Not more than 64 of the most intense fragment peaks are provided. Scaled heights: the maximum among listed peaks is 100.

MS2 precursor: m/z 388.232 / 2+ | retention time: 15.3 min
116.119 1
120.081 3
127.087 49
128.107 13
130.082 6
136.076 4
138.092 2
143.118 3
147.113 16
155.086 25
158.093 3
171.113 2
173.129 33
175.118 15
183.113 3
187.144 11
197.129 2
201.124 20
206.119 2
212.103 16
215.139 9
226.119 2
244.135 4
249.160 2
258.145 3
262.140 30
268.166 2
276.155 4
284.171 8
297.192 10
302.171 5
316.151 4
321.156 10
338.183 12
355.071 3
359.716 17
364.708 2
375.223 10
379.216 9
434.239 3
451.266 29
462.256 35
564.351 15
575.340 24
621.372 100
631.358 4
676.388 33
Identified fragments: -
Peptide matches: no peptide assigned
Precursor neutral mass: 774.449 Da

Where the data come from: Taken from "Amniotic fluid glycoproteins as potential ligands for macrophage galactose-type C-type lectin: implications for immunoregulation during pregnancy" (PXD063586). Taxonomy: Homo sapiens. Recorded for this sample: material: amniotic fluid. Enzyme used for proteolysis: trypsin. Data were collected on Orbitrap Exploris 480.